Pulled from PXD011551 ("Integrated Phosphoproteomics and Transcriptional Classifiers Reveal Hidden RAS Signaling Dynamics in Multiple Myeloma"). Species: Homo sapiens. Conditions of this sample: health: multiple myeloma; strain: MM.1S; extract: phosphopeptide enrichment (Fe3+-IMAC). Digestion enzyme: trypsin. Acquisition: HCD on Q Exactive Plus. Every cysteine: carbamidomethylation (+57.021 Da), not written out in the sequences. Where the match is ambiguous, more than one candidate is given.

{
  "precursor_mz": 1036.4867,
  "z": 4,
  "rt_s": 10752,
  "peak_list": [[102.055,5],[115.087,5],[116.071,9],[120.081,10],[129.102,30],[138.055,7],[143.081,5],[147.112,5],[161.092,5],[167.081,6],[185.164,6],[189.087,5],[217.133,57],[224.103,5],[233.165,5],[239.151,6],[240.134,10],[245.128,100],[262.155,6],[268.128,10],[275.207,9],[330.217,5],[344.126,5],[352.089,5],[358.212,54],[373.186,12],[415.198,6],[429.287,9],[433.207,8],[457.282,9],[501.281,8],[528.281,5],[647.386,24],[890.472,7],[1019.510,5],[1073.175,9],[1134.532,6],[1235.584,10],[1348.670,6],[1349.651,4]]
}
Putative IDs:
1. STPFIVPSS[+79.9663]PTEQEGRQDKPMDTSVLSEEGGEPFQKK [about even, 45%]
2. STPFIVPS[+79.9663]SPTEQEGRQDKPMDTSVLSEEGGEPFQKK [less likely, 15%]
3. STPFIVPSSPTEQEGRQDKPMDTS[+79.9663]VLSEEGGEPFQKK [less likely, 10%]
4. STPFIVPSSPTEQEGRQDKPMDT[+79.9663]SVLSEEGGEPFQKK [less likely, 5%]
Neutral mass: 4141.918 Da
Fragment annotation (top candidate): 102.055 = E immonium, 120.081 = F immonium, 129.102 = y1-18, 147.112 = y1, 161.092 = a2, 189.087 = b2, 268.128 = b3-18, 275.207 = y2, 344.126 = PMD internal, 352.089 = PSS[+79.9663] internal, 358.212 = PFI internal, 373.186 = PFQ internal, 415.198 = b4-18, 433.207 = b4, 457.282 = PFIV internal, 501.281 = PFQK internal, 528.281 = b5-18, 647.386 = y5, 890.472 = y8, 1019.510 = y9, 1235.584 = y11, 1348.670 = y12